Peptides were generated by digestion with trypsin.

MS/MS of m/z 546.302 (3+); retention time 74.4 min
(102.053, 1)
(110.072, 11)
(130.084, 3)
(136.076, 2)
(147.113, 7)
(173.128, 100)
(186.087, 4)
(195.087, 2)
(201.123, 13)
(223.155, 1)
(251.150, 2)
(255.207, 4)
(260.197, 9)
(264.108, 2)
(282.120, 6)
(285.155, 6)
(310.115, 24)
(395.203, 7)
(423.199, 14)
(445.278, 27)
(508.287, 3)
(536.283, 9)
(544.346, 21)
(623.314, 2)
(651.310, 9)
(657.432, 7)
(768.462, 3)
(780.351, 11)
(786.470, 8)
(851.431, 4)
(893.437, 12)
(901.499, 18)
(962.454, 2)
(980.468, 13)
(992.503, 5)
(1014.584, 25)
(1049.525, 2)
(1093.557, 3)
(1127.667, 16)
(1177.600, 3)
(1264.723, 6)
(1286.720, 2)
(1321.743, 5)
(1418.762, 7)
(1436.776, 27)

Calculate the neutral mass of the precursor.
The m/z less the proton mass (1.00728), all multiplied by 3, is 1635.884 Da.

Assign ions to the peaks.
110.07 H immonium | 130.08 y1-NH3 | 147.11 y1 | 173.13 a2 | 186.09 internal-GQ | 195.09 internal-GH | 201.12 b2 | 223.16 internal-HL-CO | 251.15 internal-HL | 260.20 y2 | 285.16 internal-VGQ | 310.12 internal-N[Deamidated]GH | 423.20 internal-LN[Deamidated]GH | 445.28 y4 | 544.35 y5 | 623.31 b6 | 657.43 y6 | 768.46 y7-H2O | 786.47 y7 | 851.43 b8 | 901.50 y8 | 962.45 b9-H2O | 980.47 b9 | 1014.58 y9 | 1093.56 b10 | 1127.67 y10 | 1264.72 y11 | 1321.74 y12 | 1418.76 y13-H2O | 1436.78 y13

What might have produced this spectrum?
1. SLN[Deamidated]GHLLDELVGQLK	98%

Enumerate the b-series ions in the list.
b2, b6, b8, b9 and b10.

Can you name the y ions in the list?
y1, y2, y4, y5, y6, y7, y8, y9, y10, y11, y12 and y13.

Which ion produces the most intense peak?
Ion a2 is the peak at m/z 173.128: the first 2 residues (SL), charge 1+, minus CO.